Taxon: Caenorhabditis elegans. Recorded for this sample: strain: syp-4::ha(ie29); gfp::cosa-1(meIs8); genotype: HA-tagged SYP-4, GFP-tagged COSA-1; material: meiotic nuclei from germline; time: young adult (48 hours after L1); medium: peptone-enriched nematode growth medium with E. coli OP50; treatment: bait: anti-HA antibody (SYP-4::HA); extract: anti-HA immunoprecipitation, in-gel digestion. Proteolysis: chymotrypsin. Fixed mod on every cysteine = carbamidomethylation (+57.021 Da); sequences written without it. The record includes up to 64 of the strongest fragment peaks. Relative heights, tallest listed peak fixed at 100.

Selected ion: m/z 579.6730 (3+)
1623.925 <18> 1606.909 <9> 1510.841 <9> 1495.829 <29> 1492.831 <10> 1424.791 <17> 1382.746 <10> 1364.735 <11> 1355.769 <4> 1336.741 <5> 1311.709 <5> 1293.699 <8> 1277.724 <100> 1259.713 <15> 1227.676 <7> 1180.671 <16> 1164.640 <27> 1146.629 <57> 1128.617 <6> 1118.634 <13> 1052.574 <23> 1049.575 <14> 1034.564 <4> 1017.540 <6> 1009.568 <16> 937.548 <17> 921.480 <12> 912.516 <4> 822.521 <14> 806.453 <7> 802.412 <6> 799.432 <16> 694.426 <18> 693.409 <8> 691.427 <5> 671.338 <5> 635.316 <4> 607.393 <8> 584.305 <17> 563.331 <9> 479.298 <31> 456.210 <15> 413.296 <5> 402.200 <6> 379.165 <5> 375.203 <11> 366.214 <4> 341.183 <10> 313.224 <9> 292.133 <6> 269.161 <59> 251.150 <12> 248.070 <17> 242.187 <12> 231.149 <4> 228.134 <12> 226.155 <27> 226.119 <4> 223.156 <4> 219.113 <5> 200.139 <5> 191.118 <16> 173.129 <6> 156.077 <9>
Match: IKAFPKDDKSKPIHL
Confidence in the match: almost certain, 99%
Chemical formula: C81H133N21O21; Theoretical neutral mass: 1735.9985 Da; Precursor mass error: -0.8 ppm; Matched intensity: 58%; From protein: Large ribosomal subunit protein uL3 (rpl-3, P50880)
Explained peaks: int. AF-CO (191.118), int. KA (200.139), int. AF (219.113), int. PK (226.155), b2 (242.187), y2-H2O (251.150), y2 (269.161), b3 (313.224), int. PKD (341.183), int. PKDD (456.210), y4 (479.298), int. PKDDK (584.305), y5 (607.393), int. PKDDKS (671.338), y6 (694.426), y7 (822.521), y8 (937.548), y9-H2O (1034.564), y9 (1052.574), y10 (1180.671), y11-H2O (1259.713), y11 (1277.724), b12 (1355.769), y12 (1424.791), y13 (1495.829), y14-NH3 (1606.909), y14 (1623.925)